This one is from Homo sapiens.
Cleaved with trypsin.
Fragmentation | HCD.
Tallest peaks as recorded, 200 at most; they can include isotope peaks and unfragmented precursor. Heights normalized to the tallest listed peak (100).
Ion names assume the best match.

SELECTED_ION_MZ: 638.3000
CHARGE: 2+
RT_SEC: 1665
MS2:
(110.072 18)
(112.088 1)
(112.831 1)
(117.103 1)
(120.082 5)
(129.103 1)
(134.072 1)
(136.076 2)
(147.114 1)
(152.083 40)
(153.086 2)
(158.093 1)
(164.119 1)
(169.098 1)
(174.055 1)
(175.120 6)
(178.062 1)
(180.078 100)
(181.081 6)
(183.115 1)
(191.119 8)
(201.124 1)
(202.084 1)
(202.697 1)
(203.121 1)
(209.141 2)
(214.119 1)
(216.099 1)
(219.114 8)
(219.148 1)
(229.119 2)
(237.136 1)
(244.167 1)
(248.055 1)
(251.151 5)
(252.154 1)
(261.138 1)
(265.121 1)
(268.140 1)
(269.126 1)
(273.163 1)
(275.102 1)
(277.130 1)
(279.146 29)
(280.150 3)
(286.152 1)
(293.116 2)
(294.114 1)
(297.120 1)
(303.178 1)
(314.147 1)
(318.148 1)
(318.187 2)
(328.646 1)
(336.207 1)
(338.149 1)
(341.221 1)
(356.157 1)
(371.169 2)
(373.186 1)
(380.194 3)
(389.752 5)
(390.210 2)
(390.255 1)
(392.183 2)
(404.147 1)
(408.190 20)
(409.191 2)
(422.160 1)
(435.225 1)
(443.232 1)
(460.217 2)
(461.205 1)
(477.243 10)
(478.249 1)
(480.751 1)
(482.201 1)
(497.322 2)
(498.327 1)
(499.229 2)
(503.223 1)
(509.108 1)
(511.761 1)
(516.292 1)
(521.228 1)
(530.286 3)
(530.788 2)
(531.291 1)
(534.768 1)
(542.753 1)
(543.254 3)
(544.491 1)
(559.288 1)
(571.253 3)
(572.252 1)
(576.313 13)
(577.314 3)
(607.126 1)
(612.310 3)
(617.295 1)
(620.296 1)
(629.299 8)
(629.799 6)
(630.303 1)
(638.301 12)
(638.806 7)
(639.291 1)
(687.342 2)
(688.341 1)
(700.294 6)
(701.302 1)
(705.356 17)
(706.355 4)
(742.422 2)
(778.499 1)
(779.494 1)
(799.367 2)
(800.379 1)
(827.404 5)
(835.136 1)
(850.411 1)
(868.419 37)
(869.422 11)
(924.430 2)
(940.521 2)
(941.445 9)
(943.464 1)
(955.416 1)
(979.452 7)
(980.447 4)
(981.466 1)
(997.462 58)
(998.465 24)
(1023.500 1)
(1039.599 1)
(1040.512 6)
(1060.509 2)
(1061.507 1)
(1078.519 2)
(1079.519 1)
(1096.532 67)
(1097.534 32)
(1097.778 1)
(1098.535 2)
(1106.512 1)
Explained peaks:
175.120: y1 +R
303.178: y2 +Q
390.210: y3 +S
477.243: y4 +S
576.313: y5 +V
705.356: y6 +E
868.419: y7 +Y
997.462: y8 +E
1096.532: y9 +V
180.078: b1 +(+42.01)-H
279.146: b2 +V
408.190: b3 +E
571.253: b4 +Y
700.294: b5 +E
799.367: b6 +V
158.093: y1-NH3
286.152: y2-NH3
373.186: y3-NH3
460.217: y4-NH3
559.288: y5-NH3
687.342: y6-H2O
850.411: y7-H2O
979.452: y8-H2O
1078.519: y9-H2O
261.138: b2-H2O
955.416: b8-H2O
152.083: a1
251.151: a2
380.194: a3
629.299: parent-H2O²⁺
638.301: parent²⁺
201.124: internal-VE-CO
216.099: internal-SQ
229.119: internal-VE
265.121: internal-EY-CO
275.102: internal-EY-H2O
293.116: internal-EY
392.183: internal-VEY
404.147: internal-EYE-H2O
422.160: internal-EYE
521.228: internal-VEYE
110.072: H immonium
112.088: R-NH3 immonium
136.076: Y immonium
153.086: a1 iso1
181.081: b1 iso1
252.154: a2 iso1
280.150: b2 iso1
409.191: b3 iso1
478.249: y4 iso1
572.252: b4 iso1
577.314: y5 iso1
629.799: parent-H2O²⁺ iso1
630.303: parent-H2O²⁺ iso2
638.806: parent²⁺ iso1
688.341: y6-H2O iso1
701.302: b5 iso1
706.355: y6 iso1
869.422: y7 iso1
980.447: y8-H2O iso1
998.465: y8 iso1
1079.519: y9-H2O iso1
1097.534: y9 iso1
1098.535: y9 iso2
Interpretation: (+42.01)-HVEYEVSSQR
Est. probability: 90%
Other possibilities: none in contention
Mods: acetylation on the N-terminus; Elemental formula: C54H82N16O20; Theoretical neutral mass: 1274.5891 Da; Mass error: -2.9 ppm; Share of listed intensity explained: 85%; Bond coverage: 9 of 9; Protein match: Sorting nexin-8 (SNX8, Q9Y5X2); Taxon: Homo sapiens; Observed mass: 1274.585 Da; Order taken from the database: none